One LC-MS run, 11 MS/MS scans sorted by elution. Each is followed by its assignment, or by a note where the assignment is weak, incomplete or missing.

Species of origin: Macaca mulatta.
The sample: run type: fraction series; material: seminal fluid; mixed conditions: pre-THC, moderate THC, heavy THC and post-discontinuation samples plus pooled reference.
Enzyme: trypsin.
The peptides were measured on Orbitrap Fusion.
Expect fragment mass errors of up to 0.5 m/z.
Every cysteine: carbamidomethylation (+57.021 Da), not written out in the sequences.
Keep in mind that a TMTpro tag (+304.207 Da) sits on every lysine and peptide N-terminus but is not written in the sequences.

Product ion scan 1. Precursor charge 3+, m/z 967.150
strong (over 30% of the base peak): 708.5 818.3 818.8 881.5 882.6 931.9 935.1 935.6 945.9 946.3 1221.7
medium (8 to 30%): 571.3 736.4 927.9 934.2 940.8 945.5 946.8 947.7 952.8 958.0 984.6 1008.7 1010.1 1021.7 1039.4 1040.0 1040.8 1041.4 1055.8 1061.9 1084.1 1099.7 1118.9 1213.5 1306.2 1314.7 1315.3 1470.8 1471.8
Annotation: y5+ 571.3; y6+ 708.5; y13++ 736.4; b5+ 881.5; b5+ iso1 882.6; y8+ 984.6; y18++ 1010.1; b16++ 1040.0; y9+ 1099.7; y10+ or b19-NH3++ 1213.5; b19++ 1221.7; b21++ 1314.7
Assignment: TM(ox)EAQPYSTVGNSNN(deam)YLHLSVPR [toss-up, 55%]; else TM(ox)EAQPYSTVGNSNNYLHLSVPR at M+1 [long shot, 20%]; else TM(ox)EAQPYSTVGNSN(deam)NYLHLSVPR [long shot, 10%]; else TM(ox)EAQPYSTVGN(deam)SNNYLHLSVPR [long shot, 5%]; else another sequence or form [long shot, 10%]
Precursor neutral mass: 2898.428 Da

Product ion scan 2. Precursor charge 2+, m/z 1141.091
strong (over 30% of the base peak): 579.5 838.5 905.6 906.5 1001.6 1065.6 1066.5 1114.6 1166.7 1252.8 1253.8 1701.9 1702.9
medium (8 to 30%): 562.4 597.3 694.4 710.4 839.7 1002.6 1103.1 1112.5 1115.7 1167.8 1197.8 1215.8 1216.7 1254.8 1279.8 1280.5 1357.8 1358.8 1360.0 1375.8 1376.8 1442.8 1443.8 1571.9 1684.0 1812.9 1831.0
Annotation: y2-NH3+ 562.4; y2+ 579.5; b2+ 597.3; y3+ 694.4; b3+ 710.4; b4+ 838.5; b4+ iso1 839.7; y5+ 905.6; y5+ iso1 906.5; b5+ 1001.6; b5+ iso1 1002.6; y6+ 1065.6; y6+ iso1 1066.5; b6+ 1114.6; b6+ iso1 1115.7; y7+ 1166.7; y7+ iso1 1167.8; b7-H2O+ 1197.8; b7+ 1215.8; b7+ iso1 1216.7; y8+ 1279.8; b8-H2O+ 1357.8; b8-NH3+ 1358.8; b8-NH3+ iso1 1360.0; b8+ 1375.8; b8+ iso1 1376.8; y9+ 1442.8; y11+ 1684.0; b11+ 1701.9; b11+ iso1 1702.9; y12+ or b12-NH3+ 1812.9
Assignment: YEIQYLTCPNDQK at M+1 [very likely, 85%]; else another sequence or form [long shot, 15%]
Modifications: only the fixed ones
Matched intensity: 76%
Precursor neutral mass: 2280.167 Da (M+1 peak)

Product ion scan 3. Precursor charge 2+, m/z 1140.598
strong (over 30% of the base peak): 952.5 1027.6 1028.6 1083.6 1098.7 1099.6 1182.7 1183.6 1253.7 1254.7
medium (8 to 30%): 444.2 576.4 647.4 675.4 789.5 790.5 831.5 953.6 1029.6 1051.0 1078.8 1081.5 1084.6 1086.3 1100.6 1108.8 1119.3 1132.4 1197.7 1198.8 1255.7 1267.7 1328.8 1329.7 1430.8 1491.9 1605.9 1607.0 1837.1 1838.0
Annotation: y4+ 444.2; b3+ 576.4; a4+ 647.4; b4+ 675.4; b5+ 789.5; b5+ iso1 790.5; y8+ 831.5; b6+ 952.5; b6+ iso1 953.6; y10+ 1027.6; y10+ iso1 1028.6; b7+ 1083.6; b7+ iso1 1084.6; y11+ 1098.7; y11+ iso1 1099.6; b8+ 1182.7; b8+ iso1 1183.6; y12+ 1197.7; b9+ 1253.7; b9+ iso1 1254.7; y13+ 1328.8; y14+ 1491.9; y15+ 1605.9; y15+ iso1 1607.0; b15+ 1837.1; b15+ iso1 1838.0
Assignment: PSSVNYMVAPVTGNDVGIR [near certain, 99%]
Modifications: only the fixed ones
Matched intensity: 83%
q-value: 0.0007
Precursor neutral mass: 2279.181 Da

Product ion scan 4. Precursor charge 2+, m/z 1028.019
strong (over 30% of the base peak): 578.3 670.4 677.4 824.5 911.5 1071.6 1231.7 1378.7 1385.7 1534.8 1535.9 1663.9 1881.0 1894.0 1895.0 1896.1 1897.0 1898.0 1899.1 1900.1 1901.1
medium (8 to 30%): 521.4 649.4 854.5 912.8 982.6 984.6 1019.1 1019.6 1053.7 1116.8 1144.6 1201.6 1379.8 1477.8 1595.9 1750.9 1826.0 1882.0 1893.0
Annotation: b2+ 521.4; b3+ 578.3; a4+ 649.4; y6+ 670.4; b4+ 677.4; b5+ 824.5; y8+ 854.5; y9+ 911.5; b6+ 984.6; prec-H2O++ 1019.1; y10-H2O+ 1053.7; y10+ 1071.6; b7+ 1144.6; b8+ 1201.6; y11+ 1231.7; y12+ 1378.7; y12+ iso1 1379.8; b10+ 1385.7; y13+ 1477.8; y14+ 1534.8; y14+ iso1 1535.9; b12+ 1595.9; y15+ 1663.9; b14-NH3+ 1750.9; b15+ 1881.0; b15+ iso1 1882.0
Assignment: SQ(deam)GVFCCGPSPLTAIR [near certain, 98%]
Modifications: deamidation on Q2
Matched intensity: 61%
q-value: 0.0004
Precursor neutral mass: 2054.023 Da

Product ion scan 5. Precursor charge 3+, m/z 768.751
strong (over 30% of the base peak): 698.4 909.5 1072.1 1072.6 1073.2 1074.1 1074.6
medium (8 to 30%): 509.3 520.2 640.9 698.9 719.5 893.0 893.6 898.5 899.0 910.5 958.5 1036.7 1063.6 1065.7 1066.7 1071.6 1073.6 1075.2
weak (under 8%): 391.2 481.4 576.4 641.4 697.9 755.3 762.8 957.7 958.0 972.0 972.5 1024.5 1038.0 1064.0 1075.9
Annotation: y3+ 391.2; a2+ 481.4; b2+ 509.3; y4+ 520.2; b5++ 576.4; b6++ 640.9; b7++ 698.4; b4+ 719.5; b10++ 893.0; y12++ 898.5; y7+ 909.5; y7+ iso1 910.5; b11++ 957.7; y13++ 972.0; y8+ 1024.5; b13++ 1065.7
Assignment: GFPIKEDFLEQ(deam)SER [near certain, 98%]
Modifications: deamidation on Q11
Matched intensity: 28%
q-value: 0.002
Precursor neutral mass: 2303.231 Da

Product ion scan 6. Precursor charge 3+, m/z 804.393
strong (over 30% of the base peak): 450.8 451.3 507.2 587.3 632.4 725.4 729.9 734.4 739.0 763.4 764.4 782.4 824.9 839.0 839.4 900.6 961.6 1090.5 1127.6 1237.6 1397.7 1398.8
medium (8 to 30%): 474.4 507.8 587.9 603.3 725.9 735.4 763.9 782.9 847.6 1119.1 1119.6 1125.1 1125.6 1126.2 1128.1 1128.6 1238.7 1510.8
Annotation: b5++ 450.8; y4+ 474.4; b6++ 507.2; b7++ 587.3; y5+ 603.3; b3+ 632.4; b9++ 725.4; y6+ 734.4; y6+ iso1 735.4; b4+ 763.4; b10++ 782.4; b11++ 839.0; y7+ 847.6; b5+ 900.6; y8+ 961.6; y9+ 1090.5; y10+ 1237.6; y10+ iso1 1238.7; y11+ 1397.7; y11+ iso1 1398.8; y12+ 1510.8
Assignment: QQAMHLCFENLMEGIER at M+1 [very likely, 90%]
Modifications: only the fixed ones
Matched intensity: 60%
Precursor neutral mass: 2410.157 Da (M+1 peak)

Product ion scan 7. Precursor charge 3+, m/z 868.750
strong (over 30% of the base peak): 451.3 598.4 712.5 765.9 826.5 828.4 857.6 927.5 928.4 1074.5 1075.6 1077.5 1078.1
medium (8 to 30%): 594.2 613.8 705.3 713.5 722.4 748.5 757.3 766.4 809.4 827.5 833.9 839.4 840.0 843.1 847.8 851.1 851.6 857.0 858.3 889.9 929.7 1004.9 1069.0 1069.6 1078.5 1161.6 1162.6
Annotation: y1+ 451.3; b2+ 594.2; y2+ 598.4; y8++ 613.8; y3+ 712.5; y3+ iso1 713.5; y10++ 722.4; y11++ 765.9; y4+ 826.5; y4+ iso1 827.5; b4+ 828.4; y12++ 839.4; b13++ 889.9; b5+ 927.5; b5+ iso1 928.4; b6+ 1074.5; b6+ iso1 1075.6; b16++ 1077.5; b7+ 1161.6; b7+ iso1 1162.6
Assignment: CESFVFSGCDGN(deam)LNNFK [very likely, 85%]; else another sequence or form [long shot, 15%]
Modifications: deamidation on N12
Matched intensity: 65%
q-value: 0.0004
Precursor neutral mass: 2603.228 Da

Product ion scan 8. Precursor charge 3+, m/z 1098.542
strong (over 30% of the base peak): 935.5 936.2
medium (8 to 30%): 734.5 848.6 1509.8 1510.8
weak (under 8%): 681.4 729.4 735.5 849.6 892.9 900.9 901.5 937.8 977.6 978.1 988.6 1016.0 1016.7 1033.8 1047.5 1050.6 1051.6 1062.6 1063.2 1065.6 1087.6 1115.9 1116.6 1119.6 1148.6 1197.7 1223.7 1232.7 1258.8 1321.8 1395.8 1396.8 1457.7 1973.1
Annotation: b3+ 681.4; y4+ 734.5; y4+ iso1 735.5; y5+ 848.6; y5+ iso1 849.6; b14-H2O++ 977.6; b6+ 988.6; b15++ 1050.6; y7+ 1062.6; y16++ 1087.6; b7+ 1119.6; b8+ 1232.7; y9+ 1321.8; b9+ 1395.8; b9+ iso1 1396.8; b10+ 1509.8; b10+ iso1 1510.8
Assignment: DTCPPLMLYNPTTYQMDVNPEGK at M+1 [likely, 80%]; else DTCPPLMLYN(deam)PTTYQMDVNPEGK [long shot, 5%]; else another sequence or form [long shot, 15%]
Precursor neutral mass: 3292.604 Da (M+1 peak)

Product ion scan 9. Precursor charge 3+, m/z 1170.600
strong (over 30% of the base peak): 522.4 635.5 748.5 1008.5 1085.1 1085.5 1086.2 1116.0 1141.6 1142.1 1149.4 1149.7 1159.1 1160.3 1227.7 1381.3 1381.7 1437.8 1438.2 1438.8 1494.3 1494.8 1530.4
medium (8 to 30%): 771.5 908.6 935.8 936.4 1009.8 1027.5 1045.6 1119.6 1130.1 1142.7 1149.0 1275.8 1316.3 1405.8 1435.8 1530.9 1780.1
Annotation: y2+ 522.4; y3+ 635.5; y4+ 748.5; b5+ 771.5; b6+ 908.6; y6+ 1009.8; b17++ 1085.5; b18++ 1142.1; y8+ 1227.7; b22++ 1381.7; b11+ 1435.8; b23++ 1438.2; b24++ 1494.8; b25++ 1530.4; b14+ 1780.1
Assignment: QPAAVHALIDDTQN(deam)CDDIAM(ox)NFIIAK [toss-up, 50%]; else QPAAVHALIDDTQ(deam)NCDDIAM(ox)NFIIAK [long shot, 25%]; else another sequence or form [long shot, 25%]
Too few site-determining ions to place the modification firmly.
Precursor neutral mass: 3508.778 Da

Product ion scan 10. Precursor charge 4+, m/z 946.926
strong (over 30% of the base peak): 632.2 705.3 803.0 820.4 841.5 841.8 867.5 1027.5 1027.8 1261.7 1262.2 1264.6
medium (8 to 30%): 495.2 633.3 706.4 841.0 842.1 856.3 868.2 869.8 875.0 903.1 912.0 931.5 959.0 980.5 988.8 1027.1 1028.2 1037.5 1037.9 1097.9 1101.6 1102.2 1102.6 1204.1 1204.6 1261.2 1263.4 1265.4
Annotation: y3+ 495.2; y10++ 632.2; y5+ 705.3; y5+ iso1 706.4; b17+++ 803.0; y6+ 820.4; b11++ or b18+++ 841.5; y14++ 856.3; b20+++ 912.0; b13++ 980.5; b23+++ 1027.5; b14-H2O++ 1028.2; b14++ 1037.5; b15++ 1101.6; b17++ or b27+++ 1204.1; b18++ 1261.2
Assignment: VLFLTDLHWDHDYLEGM(ox)DPDCADPLCCR at M+1 [very likely, 90%]
Modifications: oxidation on M17
Matched intensity: 44%
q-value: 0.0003
Precursor neutral mass: 3783.675 Da (M+1 peak)

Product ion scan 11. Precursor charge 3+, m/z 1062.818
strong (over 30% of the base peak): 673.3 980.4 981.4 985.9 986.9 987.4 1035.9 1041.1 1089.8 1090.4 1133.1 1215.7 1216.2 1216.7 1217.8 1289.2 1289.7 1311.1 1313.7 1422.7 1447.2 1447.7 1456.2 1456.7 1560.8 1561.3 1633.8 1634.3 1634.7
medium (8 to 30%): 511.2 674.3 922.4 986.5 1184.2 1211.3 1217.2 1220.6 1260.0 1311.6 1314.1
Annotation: y8+ 922.4; b20++ 1133.1; y11+ 1220.6; b23-H2O++ 1311.1; b12+ 1422.7; b26-H2O++ 1447.2; b26++ 1456.2
Assignment: STCSGDSGGPLVCDGVLQGITSWGSQPC [toss-up, 60%]; else another sequence or form [toss-up, 40%]
Precursor neutral mass: 3185.432 Da